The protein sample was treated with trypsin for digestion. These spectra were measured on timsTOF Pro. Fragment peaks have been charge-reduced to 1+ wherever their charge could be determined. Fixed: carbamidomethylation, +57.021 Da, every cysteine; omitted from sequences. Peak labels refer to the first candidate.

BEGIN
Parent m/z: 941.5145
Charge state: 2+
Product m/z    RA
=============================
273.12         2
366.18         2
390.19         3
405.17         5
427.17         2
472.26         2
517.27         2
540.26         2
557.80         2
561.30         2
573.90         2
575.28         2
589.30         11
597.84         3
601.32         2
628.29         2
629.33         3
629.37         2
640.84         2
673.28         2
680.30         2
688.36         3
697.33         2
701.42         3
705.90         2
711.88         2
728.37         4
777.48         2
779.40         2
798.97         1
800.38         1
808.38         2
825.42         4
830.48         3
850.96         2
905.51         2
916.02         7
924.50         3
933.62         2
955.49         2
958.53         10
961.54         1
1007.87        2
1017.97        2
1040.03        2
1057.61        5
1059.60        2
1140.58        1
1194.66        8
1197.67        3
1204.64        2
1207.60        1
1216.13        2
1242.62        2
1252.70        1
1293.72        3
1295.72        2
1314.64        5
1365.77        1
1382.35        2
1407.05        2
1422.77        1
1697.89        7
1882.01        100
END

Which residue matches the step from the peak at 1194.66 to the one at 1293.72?
The peaks are 99.06 apart, matching valine (V) with residue mass 99.07.

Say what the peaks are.
y4 = 517.27, y7 +SLL = 830.48, y8 +Q = 958.53, y9 +V = 1057.61, y10 +H = 1194.66, y10(2+) = 597.84, y11 +V = 1293.72, y12 +E = 1422.77, y12(2+) = 711.88, y14 +FQ = 1697.89, b5 = 589.30, b6 +V = 688.36, b7 +H = 825.42, b8 +V = 924.50, b12 = 1365.77, y2-NH3 = 273.12, a5 = 561.30, precursor = 1882.01

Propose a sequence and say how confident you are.
AIFQEVHVQSLLQVDR, probability 99%

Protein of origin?
MMS19 nucleotide excision repair protein homolog (Mms19, Q9D071), residues 134 to 149.

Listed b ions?
b5, b6, b7, b8 and b12.

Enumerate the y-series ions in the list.
y4, y7, y8, y9, y10, y11, y12 and y14.